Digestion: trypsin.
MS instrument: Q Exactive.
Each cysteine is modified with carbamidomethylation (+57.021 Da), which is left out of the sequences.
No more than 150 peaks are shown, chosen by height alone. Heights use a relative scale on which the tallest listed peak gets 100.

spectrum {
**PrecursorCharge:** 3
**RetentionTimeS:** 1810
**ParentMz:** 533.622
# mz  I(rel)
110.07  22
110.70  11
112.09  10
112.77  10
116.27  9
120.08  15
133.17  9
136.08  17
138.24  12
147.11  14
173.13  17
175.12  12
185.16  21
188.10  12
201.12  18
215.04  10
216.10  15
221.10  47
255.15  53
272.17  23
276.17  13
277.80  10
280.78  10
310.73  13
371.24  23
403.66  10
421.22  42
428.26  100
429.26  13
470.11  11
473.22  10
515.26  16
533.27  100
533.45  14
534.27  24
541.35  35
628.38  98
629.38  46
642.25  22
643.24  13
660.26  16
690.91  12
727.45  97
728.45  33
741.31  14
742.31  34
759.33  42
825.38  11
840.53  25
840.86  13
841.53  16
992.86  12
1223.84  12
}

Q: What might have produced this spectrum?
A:
1) NTDGSGQVIVSIGVPR (0.99)

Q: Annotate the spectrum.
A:
428.26: y4
628.38: y6
727.45: y7
255.15: y2-NH3
629.38: y6 13C
759.33: b8
541.35: y5
742.31: b8-NH3
728.45: y7 13C
840.53: y8
371.24: y3
272.17: y2
642.25: b7-H2O
201.12: SI internal
173.13: SI-CO internal
660.26: b7
841.53: y8 13C
216.10: b2
741.31: b8-H2O
643.24: b7-NH3
429.26: y4 13C
175.12: y1
188.10: a2
112.09: imm(R-NH3)

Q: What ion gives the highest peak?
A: For m/z 428.26, the assignment is y4: the last 4 residues (GVPR), charge 1+.

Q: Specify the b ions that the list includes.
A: b2, b7 and b8.